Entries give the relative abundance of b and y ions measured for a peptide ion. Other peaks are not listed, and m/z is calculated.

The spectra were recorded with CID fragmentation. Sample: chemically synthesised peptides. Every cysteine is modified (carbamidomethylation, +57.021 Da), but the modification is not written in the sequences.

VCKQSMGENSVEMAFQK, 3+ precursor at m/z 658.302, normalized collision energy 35
194.604,4 b3(2+)
247.142,5 y4(2+)
260.106,98 b2
275.171,38 y2
302.150,16 b5(2+)
312.662,15 y5(2+)
367.670,45 b6(2+)
377.184,21 y6(2+)
388.201,63 b3
396.181,40 b7(2+)
422.240,209 y3
426.718,21 y7(2+)
460.702,112 b8(2+)
470.234,17 y8(2+)
493.277,200 y4
516.260,66 b4
517.723,139 b9(2+)
527.255,74 y9(2+)
561.239,260 b10(2+)
591.777,38 y10(2+)
610.774,353 b11(2+)
620.287,115 y11(2+)
624.317,299 y5
675.295,94 b12(2+)
685.808,51 y12(2+)
729.324,24 y13(2+)
734.332,112 b6
740.815,44 b13(2+)
753.360,1000 y6
776.334,188 b14(2+)
791.354,28 b7
793.353,52 y14(2+)
849.868,130 b15(2+)
852.428,330 y7
857.400,411 y15(2+)
913.897,96 b16(2+)
920.396,98 b8
937.416,119 y16(2+)
939.460,183 y8
1034.439,28 b9
1053.503,96 y9
1121.471,20 b10
1182.546,7 y10
1220.540,21 b11
1239.567,25 y11
1349.582,1 b12
1370.608,2 y12
1457.640,1 y13
1480.623,2 b13
1551.660,1 b14

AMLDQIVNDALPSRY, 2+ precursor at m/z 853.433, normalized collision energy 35
316.169,3 b3
338.182,9 y2
411.211,1 y7(2+)
425.214,10 y3
431.196,7 b4
468.233,1 y8(2+)
517.767,1 y9(2+)
522.267,1000 y4
559.254,12 b5
635.351,115 y5
638.338,4 y11(2+)
672.339,46 b6
695.852,3 y12(2+)
706.388,43 y6
752.394,12 y13(2+)
762.896,87 b14(2+)
771.407,46 b7
817.914,3 y14(2+)
821.415,41 y7
885.450,14 b8
935.458,96 y8
1000.477,29 b9
1034.526,97 y9
1071.514,109 b10
1147.611,27 y10
1184.598,594 b11
1275.669,14 y11
1281.651,7 b12
1368.683,7 b13
1390.696,13 y12
1503.780,2 y13
1524.784,1 b14

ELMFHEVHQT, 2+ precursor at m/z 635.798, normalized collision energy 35
243.134,69 b2
248.124,98 y2
307.151,2 y5(2+)
374.174,67 b3
375.680,65 y6(2+)
385.183,232 y3
394.176,7 b6(2+)
449.214,255 y7(2+)
484.251,114 y4
512.239,149 b8(2+)
514.735,324 y8(2+)
521.243,62 b4
571.277,137 y9(2+)
576.269,1000 b9(2+)
613.294,239 y5
658.302,107 b5
750.353,306 y6
787.344,172 b6
886.413,279 b7
897.421,213 y7
1023.472,432 b8
1028.462,111 y8
1141.546,6 y9

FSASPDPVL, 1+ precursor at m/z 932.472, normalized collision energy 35
306.145,4 b3
328.223,232 y3
393.177,135 b4
443.250,33 y4
490.230,19 b5
540.303,1000 y5
605.257,482 b6
627.335,297 y6
698.372,141 y7
702.309,29 b7
785.404,27 y8
801.378,938 b8